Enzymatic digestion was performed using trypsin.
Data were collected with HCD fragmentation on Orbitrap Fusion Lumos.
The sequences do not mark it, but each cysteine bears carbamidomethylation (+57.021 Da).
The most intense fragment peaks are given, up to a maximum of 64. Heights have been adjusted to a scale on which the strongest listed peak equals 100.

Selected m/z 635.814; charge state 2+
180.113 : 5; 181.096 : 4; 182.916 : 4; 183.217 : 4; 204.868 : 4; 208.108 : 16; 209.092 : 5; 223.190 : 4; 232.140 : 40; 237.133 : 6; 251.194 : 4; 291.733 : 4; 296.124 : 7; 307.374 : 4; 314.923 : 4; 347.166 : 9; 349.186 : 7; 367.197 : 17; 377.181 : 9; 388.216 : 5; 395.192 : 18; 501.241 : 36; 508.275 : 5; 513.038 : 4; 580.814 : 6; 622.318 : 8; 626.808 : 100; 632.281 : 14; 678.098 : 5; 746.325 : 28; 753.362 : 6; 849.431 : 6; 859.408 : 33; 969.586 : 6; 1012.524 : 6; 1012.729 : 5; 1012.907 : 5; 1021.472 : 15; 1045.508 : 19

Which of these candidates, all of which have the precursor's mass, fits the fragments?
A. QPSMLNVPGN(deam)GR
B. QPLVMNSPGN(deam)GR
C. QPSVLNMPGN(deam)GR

C, sequence QPSVLNMPGN(deam)GR. b and y ion matches: 4 for A, 4 for B and 7 for C.

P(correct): 99%
Annotated peaks:
208.108 → b2-H2O
209.092 → b2-NH3
232.140 → y2
296.124 → b3-NH3
347.166 → y3
395.192 → b4-NH3
501.241 → y5
508.275 → b5-NH3
622.318 → b6-NH3
626.808 → precursor-H2O++
632.281 → y6
746.325 → y7
753.362 → b7-NH3
849.431 → b8-H2O
859.408 → y8
1021.472 → b10-H2O
1045.508 → y10